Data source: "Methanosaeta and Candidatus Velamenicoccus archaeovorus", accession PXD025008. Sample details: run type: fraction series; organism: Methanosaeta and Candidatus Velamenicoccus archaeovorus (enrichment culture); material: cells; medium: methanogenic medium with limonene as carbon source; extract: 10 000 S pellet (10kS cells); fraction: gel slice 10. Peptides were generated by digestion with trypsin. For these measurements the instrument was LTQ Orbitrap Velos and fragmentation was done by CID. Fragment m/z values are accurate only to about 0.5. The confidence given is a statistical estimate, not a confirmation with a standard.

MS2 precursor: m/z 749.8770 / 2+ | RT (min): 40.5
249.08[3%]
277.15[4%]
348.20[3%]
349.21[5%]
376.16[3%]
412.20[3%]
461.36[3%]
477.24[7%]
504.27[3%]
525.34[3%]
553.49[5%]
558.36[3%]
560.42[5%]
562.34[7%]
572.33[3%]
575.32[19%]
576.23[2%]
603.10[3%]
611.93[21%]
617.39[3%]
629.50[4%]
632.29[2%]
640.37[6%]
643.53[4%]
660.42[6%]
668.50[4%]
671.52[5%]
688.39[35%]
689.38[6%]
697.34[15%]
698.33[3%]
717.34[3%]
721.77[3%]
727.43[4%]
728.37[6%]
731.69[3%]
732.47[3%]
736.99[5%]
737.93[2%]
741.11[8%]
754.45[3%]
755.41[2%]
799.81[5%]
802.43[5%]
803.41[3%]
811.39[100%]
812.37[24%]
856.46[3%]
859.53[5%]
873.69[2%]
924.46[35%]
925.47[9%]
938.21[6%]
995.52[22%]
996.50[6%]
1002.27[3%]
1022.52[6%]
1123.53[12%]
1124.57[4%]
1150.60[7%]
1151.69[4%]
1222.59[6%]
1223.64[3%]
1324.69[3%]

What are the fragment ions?
349.21 (y2+); 477.24 (y3+); 640.37 (y4+); 697.34 (y5+); 754.45 (y6+); 811.39 (y7+); 924.46 (y8+); 995.52 (y9+); 1123.53 (y10+); 562.34 (y10++); 1222.59 (y11+); 611.93 (y11++); 668.50 (y12++); 277.15 (b2+); 376.16 (b3+); 504.27 (b4+); 575.32 (b5+); 688.39 (b6+); 802.43 (b8+); 859.53 (b9+); 1022.52 (b10+); 1150.60 (b11+); 1324.69 (b12+); 558.36 (b5-NH3+); 727.43 (b7-H2O+); 728.37 (b7-NH3+); 249.08 (a2+); 348.20 (a3+); 660.42 (a6+); 576.23 (b5+ isotope); 689.38 (b6+ isotope); 698.33 (y5+ isotope); 803.41 (b8+ isotope); 812.37 (y7+ isotope); 925.47 (y8+ isotope); 996.50 (y9+ isotope); 1124.57 (y10+ isotope); 1151.69 (b11+ isotope); 1223.64 (y11+ isotope)

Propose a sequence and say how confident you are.
YIVQAIGGGYQC[Propionamide]R
ID confidence: almost certain

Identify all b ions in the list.
b2, b3, b4, b5, b6, b8, b9, b10, b11 and b12.

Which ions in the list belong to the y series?
y2, y3, y4, y5, y6, y7, y8, y9, y10, y11 and y12.

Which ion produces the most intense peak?
m/z 811.39 is assigned as y7+, that is, the last 7 residues (GGGYQCR), charge 1+.

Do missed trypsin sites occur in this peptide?
It has none.